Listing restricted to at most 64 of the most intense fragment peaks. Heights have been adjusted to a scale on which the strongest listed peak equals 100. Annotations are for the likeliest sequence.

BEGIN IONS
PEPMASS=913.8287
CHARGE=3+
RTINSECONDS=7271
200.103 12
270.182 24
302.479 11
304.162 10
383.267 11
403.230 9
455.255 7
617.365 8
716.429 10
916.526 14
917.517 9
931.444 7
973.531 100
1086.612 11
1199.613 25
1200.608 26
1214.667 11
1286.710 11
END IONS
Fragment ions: 304.162 -> y2+ +ER, 403.230 -> y3+ +V, 617.365 -> y5+ +TL, 716.429 -> y6+ +V, 916.526 -> y8+ +AE, 973.531 -> y9+ +G, 1086.612 -> y10+ +L, 1214.667 -> y11+ +Q, 270.182 -> b3+ +VAV, 383.267 -> b4+ +L, 1199.613 -> b14+, 200.103 -> internal AQ, 1200.608 -> b14+ isotope
Best hit: VAVLGGGPGGYEAALAAAQLGAEVTLVER
Confidence: highly likely
Runners-up: nothing close
Mods: none; Precursor mass error: +1.5 ppm; Matched intensity: 86%; Backbone bonds with an ion: 11 of 28; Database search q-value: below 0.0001; Measured neutral mass: 2738.464 Da; Order not fixed by the main ion series: V1-V3, G5-A14, L15-A18, A22-E23, T25-L26, E28-R29

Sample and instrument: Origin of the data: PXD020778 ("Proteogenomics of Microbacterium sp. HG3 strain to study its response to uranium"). This one is from Microbacterium sp. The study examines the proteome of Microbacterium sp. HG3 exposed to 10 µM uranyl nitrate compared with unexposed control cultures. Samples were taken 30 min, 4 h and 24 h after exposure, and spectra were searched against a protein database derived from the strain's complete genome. Sample details: strain: HG3. Cleaved with trypsin. The experiment used Q Exactive HF as its mass spectrometer.